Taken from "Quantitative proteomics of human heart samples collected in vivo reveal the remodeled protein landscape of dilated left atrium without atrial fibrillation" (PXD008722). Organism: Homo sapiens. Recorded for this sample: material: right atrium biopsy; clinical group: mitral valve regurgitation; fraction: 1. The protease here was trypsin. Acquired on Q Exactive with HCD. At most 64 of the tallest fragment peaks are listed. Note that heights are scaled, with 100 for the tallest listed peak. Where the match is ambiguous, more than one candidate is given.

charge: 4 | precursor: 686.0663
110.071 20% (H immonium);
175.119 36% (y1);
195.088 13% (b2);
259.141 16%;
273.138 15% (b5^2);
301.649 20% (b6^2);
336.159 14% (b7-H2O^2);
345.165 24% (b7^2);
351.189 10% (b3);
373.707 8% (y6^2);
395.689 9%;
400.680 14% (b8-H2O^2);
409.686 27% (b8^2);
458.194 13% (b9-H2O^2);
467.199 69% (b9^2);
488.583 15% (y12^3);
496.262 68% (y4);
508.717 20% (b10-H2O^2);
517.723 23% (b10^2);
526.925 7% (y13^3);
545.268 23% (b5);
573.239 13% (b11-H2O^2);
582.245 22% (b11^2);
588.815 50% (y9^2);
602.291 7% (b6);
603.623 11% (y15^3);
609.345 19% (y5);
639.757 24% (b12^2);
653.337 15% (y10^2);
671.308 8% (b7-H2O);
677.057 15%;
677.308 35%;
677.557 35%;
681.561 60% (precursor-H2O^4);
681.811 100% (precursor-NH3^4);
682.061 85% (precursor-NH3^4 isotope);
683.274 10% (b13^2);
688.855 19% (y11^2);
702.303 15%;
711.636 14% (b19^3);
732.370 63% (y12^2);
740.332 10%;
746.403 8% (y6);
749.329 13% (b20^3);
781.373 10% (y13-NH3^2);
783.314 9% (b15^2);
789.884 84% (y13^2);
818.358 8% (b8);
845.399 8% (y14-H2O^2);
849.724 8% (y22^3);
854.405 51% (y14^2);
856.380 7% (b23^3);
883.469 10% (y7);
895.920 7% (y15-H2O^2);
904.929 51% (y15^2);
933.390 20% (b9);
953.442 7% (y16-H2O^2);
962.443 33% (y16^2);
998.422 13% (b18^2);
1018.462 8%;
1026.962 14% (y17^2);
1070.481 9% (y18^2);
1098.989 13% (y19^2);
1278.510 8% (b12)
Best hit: GHRGHGSEDTEDSAEHRHHLPSHR (confidence 0.99)
Mods: none | Monoisotopic mass: 2740.2311 Da | Mass error: +1.8 ppm